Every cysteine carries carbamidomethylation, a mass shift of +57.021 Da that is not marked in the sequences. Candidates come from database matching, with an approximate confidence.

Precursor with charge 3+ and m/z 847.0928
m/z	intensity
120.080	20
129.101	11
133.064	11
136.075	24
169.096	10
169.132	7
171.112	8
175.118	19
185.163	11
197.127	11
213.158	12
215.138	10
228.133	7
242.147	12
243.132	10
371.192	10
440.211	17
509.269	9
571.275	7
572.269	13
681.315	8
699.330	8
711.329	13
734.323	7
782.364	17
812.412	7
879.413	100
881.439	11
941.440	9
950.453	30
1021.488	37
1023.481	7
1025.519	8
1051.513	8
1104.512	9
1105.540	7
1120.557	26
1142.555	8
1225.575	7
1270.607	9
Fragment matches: y5 (509.269), y7 +SD (711.329), y8 +A (782.364), y9 +P (879.413), y9++ (440.211), y10 +A (950.453), y11 +A (1021.488), y12 +V (1120.557), b3 +GAL (242.147), b4 +E (371.192), b6 +EA (571.275), b8 +GA (699.330), b9 +L (812.412), b10 +E (941.440), b11 +Y (1104.512), y1-H2O (129.101), b8-H2O (681.315), int. AP (169.096), int. VA (171.112), int. IV-CO (185.163), int. TI-H2O (197.127), int. IV (213.158), int. TI (215.138), int. LE (243.132), imm F (120.080), imm Y (136.075)
Best candidate: GALEEAGALEYTTIVAAPASDSAGFK
Probability correct: 99%
Formula: C112H175N27O40; Theoretical neutral mass: 2538.2490 Da; Precursor error: +3.0 ppm; Intensity explained: 78%; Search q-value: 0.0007; Observed mass: 2538.257 Da; Order not shown by the fragments: G1-L3, E5-A6, G7-A8, T12-I14, S20-D21, S22-K26

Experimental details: Sample conditions: material: tomb wall material. Proteolytic enzyme: trypsin. Spectra were acquired on Orbitrap Exploris 480.